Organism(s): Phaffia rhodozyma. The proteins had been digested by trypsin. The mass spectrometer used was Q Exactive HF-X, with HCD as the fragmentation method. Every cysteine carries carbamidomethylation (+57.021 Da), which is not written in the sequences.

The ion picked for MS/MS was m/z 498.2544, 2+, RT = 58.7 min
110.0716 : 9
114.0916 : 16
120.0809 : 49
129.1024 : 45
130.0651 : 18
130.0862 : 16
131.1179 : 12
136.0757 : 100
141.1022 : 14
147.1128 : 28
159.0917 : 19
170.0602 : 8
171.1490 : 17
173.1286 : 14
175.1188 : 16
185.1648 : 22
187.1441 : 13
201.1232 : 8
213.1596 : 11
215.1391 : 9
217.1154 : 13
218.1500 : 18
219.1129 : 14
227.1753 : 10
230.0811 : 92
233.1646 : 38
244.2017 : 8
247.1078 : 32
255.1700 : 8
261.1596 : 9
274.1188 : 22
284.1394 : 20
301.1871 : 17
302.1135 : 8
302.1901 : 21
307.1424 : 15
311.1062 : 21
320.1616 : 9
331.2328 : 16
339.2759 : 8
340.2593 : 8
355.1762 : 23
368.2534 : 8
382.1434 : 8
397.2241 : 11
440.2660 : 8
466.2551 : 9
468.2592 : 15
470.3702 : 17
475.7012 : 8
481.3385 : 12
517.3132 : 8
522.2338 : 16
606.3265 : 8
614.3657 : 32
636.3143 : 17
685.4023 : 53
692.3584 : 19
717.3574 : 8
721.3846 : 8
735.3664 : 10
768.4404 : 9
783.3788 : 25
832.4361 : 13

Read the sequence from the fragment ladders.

Precursor (2+) at m/z 498.2544: neutral mass 994.494 Da.

Beginning at water plus a proton (19.018), read the y ions from the C-terminus:
y1 147.1128: +128.0950 = K
y2 218.1500: +71.0372 = A
y3 331.2328: +113.0828 = L/I
y4 517.3132: +186.0804 = W
y5 614.3657: +97.0525 = P
y6 685.4023: +71.0366 = A
y7 832.4361: +147.0338 = M(+15.99)
Intact peptide (MH+) less the final y ion: 163.07 = Y

The b series is read from the N-terminus and starts from a proton (1.007):
b2 311.1062: +310.0989 = a gap that may be M(+15.99) + Y (this step gives no order)
b3 382.1434: +71.0372 = A

The sequence assigned to this spectrum is YM(ox)APWIAK, and its computed mass is 994.495 Da. Caveat: nothing in these steps tells L from I.

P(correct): 99%
Peak annotations:
- 136.0757: Y immonium
- 685.4023: y6
- 129.1024: y1-H2O
- 247.1078: b2-CH4SO
- 614.3657: y5
- 147.1128: y1
- 355.1762: int APW
- 311.1062: b2
- 159.0917: W immonium
- 218.1500: y2
- 130.0862: y1-NH3
- 331.2328: y3
- 468.2592: int APWI
- 832.4361: y7
- 397.2241: int PWI
- 768.4404: y7-CH4SO
- 466.2551: p-CH4SO(2+)
- 201.1232: y2-NH3
- 382.1434: b3
- 517.3132: y4